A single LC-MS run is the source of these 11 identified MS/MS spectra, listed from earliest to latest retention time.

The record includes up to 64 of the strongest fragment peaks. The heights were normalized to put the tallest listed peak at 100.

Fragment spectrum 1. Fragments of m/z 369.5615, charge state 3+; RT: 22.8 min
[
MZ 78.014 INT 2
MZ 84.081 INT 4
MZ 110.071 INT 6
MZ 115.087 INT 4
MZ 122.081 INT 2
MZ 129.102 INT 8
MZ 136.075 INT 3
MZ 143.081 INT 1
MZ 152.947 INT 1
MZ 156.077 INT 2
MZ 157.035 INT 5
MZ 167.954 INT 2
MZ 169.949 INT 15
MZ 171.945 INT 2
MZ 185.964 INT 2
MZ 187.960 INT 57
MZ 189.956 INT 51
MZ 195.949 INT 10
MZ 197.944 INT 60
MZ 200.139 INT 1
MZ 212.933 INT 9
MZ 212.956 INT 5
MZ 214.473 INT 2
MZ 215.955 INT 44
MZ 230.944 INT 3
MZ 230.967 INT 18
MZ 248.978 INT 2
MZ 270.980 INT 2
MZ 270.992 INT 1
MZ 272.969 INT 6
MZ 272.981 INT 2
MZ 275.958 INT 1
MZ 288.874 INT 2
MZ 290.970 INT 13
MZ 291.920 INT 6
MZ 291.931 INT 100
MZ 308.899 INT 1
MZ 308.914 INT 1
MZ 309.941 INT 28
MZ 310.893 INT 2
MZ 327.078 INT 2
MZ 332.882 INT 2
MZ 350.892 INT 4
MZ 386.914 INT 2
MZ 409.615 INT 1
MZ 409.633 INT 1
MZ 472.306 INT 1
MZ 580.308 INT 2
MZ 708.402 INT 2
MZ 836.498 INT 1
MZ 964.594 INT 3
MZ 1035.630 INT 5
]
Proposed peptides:
1) AAKKKLREY | highly likely, 90%
Labelled peaks:
immonium K-NH3 84.081
a2 115.087
immonium Y 136.075
b2 143.081
b4++ 200.139
y4 580.308
y5 708.402
y6 836.498
y7 964.594
y8 1035.630

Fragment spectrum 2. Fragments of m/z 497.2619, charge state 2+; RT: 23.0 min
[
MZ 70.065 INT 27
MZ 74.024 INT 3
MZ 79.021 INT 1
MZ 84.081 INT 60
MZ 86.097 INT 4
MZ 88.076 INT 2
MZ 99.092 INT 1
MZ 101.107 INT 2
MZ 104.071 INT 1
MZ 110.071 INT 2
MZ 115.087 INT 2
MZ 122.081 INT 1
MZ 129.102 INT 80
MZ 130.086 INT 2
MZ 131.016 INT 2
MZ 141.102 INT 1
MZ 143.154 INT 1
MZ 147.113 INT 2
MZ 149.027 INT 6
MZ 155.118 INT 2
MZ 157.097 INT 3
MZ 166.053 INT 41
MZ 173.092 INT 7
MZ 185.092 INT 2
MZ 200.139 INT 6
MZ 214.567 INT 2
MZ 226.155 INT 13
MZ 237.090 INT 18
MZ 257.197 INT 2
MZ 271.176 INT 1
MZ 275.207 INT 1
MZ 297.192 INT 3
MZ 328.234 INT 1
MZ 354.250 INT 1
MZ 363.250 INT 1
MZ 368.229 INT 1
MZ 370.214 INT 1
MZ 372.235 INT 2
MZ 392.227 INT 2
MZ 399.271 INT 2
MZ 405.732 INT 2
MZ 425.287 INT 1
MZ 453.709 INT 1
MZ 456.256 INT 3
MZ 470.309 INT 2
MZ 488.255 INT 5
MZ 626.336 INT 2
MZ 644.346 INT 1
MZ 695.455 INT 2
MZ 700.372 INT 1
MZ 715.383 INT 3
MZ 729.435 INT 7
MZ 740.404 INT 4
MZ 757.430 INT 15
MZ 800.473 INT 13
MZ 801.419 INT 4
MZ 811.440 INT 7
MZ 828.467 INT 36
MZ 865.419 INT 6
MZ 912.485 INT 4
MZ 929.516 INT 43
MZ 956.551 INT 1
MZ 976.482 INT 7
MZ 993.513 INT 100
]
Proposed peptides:
1) KSRQGSLAM[Oxidation] | almost certain, 99%
Labelled peaks:
immonium K-NH3 84.081
immonium L/I 86.097
a1 101.107
y1 166.053
y2-CH4SO 173.092
y2 237.090
b7-H2O++ 370.214
b3 372.235
b8-H2O++ 405.732
p-H2O++ 488.255
b6-H2O 626.336
b6 644.346
a7 729.435
b7-NH3 740.404
b7 757.430
a8 800.473
y8-CH4SO 801.419
b8-NH3 811.440
b8 828.467
y8 865.419
p 993.513

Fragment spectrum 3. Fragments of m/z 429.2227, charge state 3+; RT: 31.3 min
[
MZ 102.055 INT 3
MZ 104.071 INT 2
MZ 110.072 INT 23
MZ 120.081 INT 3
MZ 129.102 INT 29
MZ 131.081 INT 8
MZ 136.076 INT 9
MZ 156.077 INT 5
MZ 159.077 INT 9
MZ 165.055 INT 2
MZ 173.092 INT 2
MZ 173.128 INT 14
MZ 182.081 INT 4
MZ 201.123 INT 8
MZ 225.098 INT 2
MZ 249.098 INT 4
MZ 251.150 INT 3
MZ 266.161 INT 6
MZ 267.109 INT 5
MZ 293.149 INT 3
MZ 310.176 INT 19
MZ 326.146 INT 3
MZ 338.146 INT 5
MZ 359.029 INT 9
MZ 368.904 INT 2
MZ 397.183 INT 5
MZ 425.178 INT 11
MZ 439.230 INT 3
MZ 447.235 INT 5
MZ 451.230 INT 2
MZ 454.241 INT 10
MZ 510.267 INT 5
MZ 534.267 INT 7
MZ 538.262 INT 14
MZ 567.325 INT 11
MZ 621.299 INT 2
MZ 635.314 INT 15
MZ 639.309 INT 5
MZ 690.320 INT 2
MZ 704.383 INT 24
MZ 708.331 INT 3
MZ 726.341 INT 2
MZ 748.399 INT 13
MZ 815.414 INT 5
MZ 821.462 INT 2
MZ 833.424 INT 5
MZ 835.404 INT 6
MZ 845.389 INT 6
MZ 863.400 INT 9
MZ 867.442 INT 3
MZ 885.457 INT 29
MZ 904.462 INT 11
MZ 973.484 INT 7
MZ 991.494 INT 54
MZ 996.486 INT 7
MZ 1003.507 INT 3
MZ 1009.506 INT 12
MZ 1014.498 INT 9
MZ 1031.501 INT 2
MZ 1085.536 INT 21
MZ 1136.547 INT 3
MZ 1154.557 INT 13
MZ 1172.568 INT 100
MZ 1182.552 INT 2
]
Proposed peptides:
1) ISAEHLTSHKY | almost certain, 99%
Labelled peaks:
immonium E 102.055
immonium H 110.072
int. SA-CO 131.081
immonium Y 136.076
int. SA 159.077
a2 173.128
y1 182.081
b2 201.123
int. SH 225.098
int. EH-H2O 249.098
int. HL 251.150
int. HK 266.161
int. EH 267.109
y2-NH3 293.149
y2 310.176
int. TSH 326.146
int. AEH 338.146
int. SAEH 425.178
int. HLTS 439.230
y3 447.235
int. AEHL 451.230
int. TSHK 454.241
a5 510.267
y4 534.267
b5 538.262
y5 635.314
y6 748.399
y7-H2O 867.442
y7 885.457
y8-H2O 996.486
y8 1014.498
y9 1085.536
y10-H2O 1154.557
y10 1172.568

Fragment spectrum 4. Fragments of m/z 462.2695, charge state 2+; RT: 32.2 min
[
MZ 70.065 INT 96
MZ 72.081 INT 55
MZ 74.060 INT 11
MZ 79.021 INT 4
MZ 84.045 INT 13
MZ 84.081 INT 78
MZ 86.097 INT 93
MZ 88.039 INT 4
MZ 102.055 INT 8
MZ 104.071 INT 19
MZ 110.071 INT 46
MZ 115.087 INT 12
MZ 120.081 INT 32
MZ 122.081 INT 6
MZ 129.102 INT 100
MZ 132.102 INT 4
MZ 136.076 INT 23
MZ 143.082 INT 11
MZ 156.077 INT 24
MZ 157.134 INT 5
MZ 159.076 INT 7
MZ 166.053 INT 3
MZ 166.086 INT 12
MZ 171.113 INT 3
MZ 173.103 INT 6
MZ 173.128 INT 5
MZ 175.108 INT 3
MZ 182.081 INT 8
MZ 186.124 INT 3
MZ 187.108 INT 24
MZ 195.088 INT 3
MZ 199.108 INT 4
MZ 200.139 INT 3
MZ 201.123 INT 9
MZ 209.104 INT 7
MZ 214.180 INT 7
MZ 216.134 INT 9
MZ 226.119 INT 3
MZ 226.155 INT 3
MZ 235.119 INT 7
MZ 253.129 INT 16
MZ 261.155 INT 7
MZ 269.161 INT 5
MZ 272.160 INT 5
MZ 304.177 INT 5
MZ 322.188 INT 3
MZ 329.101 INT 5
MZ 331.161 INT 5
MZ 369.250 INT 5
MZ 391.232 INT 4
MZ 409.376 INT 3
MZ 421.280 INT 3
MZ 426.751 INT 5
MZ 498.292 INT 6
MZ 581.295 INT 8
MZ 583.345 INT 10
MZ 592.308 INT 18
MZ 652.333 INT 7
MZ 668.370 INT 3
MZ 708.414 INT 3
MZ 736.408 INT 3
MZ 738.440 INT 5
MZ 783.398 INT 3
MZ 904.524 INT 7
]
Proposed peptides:
1) AALSKSIPH | highly likely, 90%
Labelled peaks:
immonium P 70.065
immonium K-NH3 84.081
immonium L/I 86.097
immonium H 110.071
a2 115.087
b2 143.082
y1 156.077
y2-H2O 235.119
y2 253.129
int. ALS 272.160
y7++ 391.232
y8++ 426.751
y6 668.370

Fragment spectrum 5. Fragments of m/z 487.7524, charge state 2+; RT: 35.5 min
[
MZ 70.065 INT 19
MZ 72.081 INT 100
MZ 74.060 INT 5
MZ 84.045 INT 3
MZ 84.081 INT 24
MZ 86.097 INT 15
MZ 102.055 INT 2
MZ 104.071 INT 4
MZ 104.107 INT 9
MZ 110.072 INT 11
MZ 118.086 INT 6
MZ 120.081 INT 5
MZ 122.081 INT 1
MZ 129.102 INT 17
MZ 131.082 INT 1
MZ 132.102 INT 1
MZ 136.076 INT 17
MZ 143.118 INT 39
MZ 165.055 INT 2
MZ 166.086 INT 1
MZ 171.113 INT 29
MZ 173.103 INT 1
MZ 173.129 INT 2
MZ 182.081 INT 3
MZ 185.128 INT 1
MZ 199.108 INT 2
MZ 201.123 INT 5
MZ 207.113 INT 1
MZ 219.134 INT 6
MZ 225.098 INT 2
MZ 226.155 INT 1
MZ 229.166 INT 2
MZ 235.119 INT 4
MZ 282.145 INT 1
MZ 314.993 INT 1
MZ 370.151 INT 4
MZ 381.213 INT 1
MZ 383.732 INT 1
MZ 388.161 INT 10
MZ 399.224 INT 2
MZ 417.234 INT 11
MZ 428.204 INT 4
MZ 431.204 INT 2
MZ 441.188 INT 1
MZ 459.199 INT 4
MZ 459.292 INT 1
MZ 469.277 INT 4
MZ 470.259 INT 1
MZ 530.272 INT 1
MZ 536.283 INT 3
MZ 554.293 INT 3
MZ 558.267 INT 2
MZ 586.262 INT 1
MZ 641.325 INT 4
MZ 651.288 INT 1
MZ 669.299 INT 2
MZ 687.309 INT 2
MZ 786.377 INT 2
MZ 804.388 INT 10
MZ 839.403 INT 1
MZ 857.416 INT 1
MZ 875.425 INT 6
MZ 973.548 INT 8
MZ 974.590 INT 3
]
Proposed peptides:
1) VAYSHPTTV | almost certain, 99%
Labelled peaks:
immonium P 70.065
immonium V 72.081
immonium T 74.060
immonium H 110.072
y1 118.086
immonium Y 136.076
a2 143.118
b2 171.113
int. PT 199.108
y2-H2O 201.123
y2 219.134
int. SH 225.098
int. HP 235.119
int. YSH-H2O 370.151
int. YSH 388.161
y4-H2O 399.224
y4 417.234
int. AYSH 459.199
a5 530.272
y5-H2O 536.283
y5 554.293
b5 558.267
y6 641.325
y7-H2O 786.377
y7 804.388
b8-H2O 839.403
b8 857.416
y8 875.425

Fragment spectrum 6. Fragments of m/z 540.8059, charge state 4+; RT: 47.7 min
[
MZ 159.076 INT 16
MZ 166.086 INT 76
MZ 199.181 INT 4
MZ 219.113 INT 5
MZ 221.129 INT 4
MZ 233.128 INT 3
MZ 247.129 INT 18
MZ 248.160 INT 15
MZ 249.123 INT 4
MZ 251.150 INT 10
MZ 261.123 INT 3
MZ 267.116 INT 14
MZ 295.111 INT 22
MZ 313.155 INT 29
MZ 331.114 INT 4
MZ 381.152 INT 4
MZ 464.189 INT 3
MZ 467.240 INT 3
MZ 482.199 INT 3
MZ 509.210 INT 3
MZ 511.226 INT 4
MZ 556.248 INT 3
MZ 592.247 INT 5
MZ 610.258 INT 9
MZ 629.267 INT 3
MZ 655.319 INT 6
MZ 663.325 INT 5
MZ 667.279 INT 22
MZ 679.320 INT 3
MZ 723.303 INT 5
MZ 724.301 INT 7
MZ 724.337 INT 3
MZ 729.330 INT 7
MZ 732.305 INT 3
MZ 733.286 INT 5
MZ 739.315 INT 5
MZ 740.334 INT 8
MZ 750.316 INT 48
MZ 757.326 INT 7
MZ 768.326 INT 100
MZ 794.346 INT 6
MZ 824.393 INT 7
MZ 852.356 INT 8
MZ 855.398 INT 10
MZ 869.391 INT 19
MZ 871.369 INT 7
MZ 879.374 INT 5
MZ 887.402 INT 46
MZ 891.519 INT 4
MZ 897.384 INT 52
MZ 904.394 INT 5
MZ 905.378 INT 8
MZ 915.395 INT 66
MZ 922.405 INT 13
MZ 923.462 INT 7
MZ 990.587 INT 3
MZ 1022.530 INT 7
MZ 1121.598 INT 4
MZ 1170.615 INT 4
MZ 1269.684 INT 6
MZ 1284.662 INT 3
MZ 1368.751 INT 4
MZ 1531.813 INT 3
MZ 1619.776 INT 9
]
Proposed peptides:
1) IHLHKYVVVYFREIDTK | highly likely, 90%
Labelled peaks:
y2 248.160
b2 251.150
b7 891.519
b8 990.587
y9 1170.615
y10 1269.684
y11 1368.751
y12 1531.813
Apparently also in the isolation window: SAQDHQTFF, charge 2, m/z 540.74; its peaks: b2 159.076, y1 166.086, y2 313.155, b6 667.279, y5 679.320, b7 768.326, y6 794.346, b8 915.395, y7 922.405

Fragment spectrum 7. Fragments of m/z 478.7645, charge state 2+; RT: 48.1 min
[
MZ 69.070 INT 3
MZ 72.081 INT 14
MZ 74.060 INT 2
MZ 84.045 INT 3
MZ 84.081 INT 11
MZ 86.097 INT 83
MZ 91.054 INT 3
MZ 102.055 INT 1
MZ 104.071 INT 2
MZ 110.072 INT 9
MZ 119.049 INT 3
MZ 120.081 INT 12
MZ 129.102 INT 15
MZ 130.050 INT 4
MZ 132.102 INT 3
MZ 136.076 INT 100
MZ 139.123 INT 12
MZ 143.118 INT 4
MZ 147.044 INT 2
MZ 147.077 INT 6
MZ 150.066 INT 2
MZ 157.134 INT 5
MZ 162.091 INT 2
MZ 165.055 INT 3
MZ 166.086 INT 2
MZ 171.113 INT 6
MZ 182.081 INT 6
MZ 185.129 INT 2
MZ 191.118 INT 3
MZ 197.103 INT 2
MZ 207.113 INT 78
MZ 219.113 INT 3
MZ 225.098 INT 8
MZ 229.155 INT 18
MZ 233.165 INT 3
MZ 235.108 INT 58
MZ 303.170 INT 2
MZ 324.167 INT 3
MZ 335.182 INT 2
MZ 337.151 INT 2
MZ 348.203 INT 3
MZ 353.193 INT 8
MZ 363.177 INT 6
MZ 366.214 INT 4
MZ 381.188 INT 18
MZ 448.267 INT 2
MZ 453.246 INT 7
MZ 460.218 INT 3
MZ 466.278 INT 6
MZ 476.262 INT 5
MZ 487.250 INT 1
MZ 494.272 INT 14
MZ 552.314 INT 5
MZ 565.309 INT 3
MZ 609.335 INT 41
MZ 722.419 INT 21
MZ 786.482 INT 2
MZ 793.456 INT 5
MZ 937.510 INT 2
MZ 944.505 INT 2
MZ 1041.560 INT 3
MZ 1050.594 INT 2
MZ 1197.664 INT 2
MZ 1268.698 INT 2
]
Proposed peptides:
1) YAIGVSHPL | almost certain, 99%
Labelled peaks:
immonium V 72.081
immonium L/I 86.097
immonium H 110.072
y1 132.102
immonium Y 136.076
int. IG-CO 143.118
int. AI-CO 157.134
int. IG 171.113
int. AI 185.129
int. SH-CO 197.103
a2 207.113
int. SH 225.098
y2 229.155
b2 235.108
int. VSH 324.167
y3-H2O 348.203
y3 366.214
int. GVSH 381.188
y4 453.246
y5 552.314
y6 609.335
y7 722.419
y8 793.456

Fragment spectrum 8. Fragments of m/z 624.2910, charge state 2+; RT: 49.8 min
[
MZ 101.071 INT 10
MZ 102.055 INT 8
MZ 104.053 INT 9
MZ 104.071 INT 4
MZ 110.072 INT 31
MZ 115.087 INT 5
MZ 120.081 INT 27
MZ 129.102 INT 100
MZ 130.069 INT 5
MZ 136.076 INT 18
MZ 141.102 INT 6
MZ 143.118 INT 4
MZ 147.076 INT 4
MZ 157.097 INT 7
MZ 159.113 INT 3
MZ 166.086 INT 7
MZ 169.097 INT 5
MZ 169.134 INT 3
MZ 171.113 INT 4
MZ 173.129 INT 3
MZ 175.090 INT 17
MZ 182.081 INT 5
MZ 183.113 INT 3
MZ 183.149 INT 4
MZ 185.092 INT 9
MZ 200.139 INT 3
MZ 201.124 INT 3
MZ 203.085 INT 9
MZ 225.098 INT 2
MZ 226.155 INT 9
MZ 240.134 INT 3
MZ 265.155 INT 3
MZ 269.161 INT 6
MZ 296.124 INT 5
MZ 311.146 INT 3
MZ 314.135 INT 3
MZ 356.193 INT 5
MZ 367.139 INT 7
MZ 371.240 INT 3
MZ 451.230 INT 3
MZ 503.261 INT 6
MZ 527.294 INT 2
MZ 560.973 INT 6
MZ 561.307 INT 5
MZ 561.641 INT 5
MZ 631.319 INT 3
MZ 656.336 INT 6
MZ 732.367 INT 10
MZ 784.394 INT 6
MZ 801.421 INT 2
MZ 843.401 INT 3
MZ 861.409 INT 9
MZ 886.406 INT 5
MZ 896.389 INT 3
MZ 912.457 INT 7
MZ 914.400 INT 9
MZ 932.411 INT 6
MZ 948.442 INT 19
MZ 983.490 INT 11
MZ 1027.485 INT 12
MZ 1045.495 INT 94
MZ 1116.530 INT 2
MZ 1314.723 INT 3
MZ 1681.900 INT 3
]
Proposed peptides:
1) MAPSETQFSHL | almost certain, 99%
Labelled peaks:
immonium Q 101.071
immonium E 102.055
immonium M 104.053
immonium H 110.072
immonium F 120.081
int. AP-CO 141.102
int. PS-CO 157.097
int. AP 169.097
a2 175.090
int. PS 185.092
b2 203.085
int. SH 225.098
y2 269.161
int. PSE-H2O 296.124
int. PSE 314.135
y3 356.193
y4 503.261
y5 631.319
y6 732.367
y7-H2O 843.401
y7 861.409
y8 948.442
y9-H2O 1027.485
y9 1045.495
y10 1116.530

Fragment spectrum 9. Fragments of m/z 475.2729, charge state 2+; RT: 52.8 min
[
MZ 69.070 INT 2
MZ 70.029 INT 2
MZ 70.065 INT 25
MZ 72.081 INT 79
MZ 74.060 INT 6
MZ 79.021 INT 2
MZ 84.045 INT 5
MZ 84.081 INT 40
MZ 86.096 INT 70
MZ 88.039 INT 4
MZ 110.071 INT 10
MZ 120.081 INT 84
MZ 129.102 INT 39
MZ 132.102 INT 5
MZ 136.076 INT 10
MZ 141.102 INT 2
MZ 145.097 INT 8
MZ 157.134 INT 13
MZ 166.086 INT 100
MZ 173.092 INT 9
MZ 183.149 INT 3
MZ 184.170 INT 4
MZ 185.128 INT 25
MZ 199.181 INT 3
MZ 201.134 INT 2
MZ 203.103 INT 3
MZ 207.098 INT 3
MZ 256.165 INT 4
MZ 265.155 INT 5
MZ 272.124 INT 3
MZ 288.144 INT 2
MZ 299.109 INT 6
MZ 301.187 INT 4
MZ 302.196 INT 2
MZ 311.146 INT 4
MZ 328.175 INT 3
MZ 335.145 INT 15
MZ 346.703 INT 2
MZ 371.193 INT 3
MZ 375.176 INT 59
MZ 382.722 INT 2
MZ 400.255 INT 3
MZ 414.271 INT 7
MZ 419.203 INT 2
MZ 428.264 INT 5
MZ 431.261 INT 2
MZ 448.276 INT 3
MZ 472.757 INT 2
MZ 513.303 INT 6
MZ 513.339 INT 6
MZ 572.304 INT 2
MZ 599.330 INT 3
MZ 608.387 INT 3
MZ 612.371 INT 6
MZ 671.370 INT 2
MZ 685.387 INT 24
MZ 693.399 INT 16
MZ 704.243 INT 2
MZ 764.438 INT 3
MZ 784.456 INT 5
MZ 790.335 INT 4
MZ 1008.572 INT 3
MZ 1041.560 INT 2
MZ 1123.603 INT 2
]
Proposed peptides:
1) TAKIVGDVF | almost certain, 99%
Labelled peaks:
immonium V 72.081
a1 74.060
immonium K-NH3 84.081
immonium L/I 86.096
immonium D 88.039
immonium F 120.081
a2 145.097
y1 166.086
b2 173.092
y2 265.155
int. VGD 272.124
b3 301.187
int. VGDV 371.193
b4 414.271
b5 513.339
b7 685.387
b8 784.456

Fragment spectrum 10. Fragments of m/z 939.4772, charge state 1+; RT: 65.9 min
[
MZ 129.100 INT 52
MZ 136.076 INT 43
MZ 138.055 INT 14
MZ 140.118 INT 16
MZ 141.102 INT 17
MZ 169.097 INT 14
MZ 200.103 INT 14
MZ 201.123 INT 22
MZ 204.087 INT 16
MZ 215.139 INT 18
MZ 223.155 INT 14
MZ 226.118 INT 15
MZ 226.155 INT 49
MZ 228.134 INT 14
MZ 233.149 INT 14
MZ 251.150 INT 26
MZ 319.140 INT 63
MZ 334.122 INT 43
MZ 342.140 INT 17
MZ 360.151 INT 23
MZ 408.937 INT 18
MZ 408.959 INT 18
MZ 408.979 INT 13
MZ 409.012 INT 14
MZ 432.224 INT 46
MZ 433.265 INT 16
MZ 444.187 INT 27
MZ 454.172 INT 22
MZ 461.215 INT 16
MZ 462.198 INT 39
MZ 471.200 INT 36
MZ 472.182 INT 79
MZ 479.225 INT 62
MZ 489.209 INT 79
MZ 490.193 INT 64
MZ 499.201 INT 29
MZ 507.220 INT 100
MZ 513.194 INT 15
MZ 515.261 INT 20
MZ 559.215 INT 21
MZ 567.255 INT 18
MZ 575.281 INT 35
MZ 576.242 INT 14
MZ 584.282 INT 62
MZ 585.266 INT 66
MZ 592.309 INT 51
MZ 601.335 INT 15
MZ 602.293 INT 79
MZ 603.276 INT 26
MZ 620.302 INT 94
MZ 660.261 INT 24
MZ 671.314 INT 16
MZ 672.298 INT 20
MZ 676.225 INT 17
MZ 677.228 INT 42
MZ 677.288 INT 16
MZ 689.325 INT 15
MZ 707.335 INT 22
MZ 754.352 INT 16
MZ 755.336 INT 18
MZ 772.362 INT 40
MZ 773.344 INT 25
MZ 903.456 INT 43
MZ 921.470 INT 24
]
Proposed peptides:
1) STNGFISTL | almost certain, 99%
Labelled peaks:
y2-H2O 215.139
y2 233.149
int. NGF 319.140
b4-H2O 342.140
b4 360.151
int. NGFI 432.224
y4 433.265
a5 479.225
b5-H2O 489.209
b5-NH3 490.193
b5 507.220
a6 592.309
b6-H2O 602.293
b6-NH3 603.276
b6 620.302
b7-H2O 689.325
b7 707.335
p-H2O 921.470

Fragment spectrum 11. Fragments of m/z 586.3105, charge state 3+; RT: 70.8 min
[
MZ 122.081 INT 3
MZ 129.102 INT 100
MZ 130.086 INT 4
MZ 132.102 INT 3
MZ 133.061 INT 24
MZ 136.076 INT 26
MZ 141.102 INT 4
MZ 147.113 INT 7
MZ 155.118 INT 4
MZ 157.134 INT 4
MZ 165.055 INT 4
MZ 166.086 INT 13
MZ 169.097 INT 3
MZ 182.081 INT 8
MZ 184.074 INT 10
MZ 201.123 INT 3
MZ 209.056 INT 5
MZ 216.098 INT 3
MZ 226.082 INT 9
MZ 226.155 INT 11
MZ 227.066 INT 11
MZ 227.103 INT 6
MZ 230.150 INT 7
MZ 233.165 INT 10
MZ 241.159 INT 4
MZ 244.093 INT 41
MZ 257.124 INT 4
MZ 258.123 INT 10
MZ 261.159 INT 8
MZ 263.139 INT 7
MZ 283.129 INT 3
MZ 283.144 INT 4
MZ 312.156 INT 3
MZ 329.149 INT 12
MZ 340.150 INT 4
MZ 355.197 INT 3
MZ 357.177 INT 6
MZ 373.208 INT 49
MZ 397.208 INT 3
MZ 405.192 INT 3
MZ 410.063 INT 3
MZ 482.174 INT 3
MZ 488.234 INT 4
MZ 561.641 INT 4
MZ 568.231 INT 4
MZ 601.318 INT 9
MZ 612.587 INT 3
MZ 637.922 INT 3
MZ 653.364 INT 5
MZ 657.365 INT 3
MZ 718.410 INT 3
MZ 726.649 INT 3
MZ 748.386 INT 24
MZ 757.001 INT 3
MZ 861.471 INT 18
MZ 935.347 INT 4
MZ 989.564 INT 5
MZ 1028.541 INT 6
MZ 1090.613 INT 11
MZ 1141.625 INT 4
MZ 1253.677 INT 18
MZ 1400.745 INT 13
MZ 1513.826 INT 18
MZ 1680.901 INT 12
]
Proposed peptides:
1) DQLFYTKIFLDPEK | almost certain, 99%
Labelled peaks:
y1-H2O 129.102
y1-NH3 130.086
immonium Y 136.076
y1 147.113
a2 216.098
b2-H2O 226.082
b2-NH3 227.066
int. PE 227.103
int. TK 230.150
int. LF-CO 233.165
b2 244.093
int. LF 261.159
b3-NH3 340.150
y3-H2O 355.197
b3 357.177
y3 373.208
y4 488.234
y5 601.318
y6 748.386
y7 861.471
y8 989.564
y9 1090.613
y10 1253.677
y11 1400.745
y12 1513.826

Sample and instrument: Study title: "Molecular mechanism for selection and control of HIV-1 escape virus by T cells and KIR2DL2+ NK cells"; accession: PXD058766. Organisms in this study: Homo sapiens and Human immunodeficiency virus 1. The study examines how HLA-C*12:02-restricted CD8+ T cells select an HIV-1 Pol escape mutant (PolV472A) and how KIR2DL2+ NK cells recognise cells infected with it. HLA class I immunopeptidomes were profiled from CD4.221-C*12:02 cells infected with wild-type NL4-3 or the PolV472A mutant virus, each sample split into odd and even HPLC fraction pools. Sample conditions: strain: CD4.221-C*12:02; material: B lymphoblastoid cells; treatment: HIV-1 NL4-3 PolV472A infection; genotype: virus Pol V472A mutant; time: 3 days post infection; extract: HLA class I peptides (W6/32 immunoprecipitation); fraction: even fraction pool. A protease was not used on the sample before the peptides were measured. Instrument used: Q Exactive HF.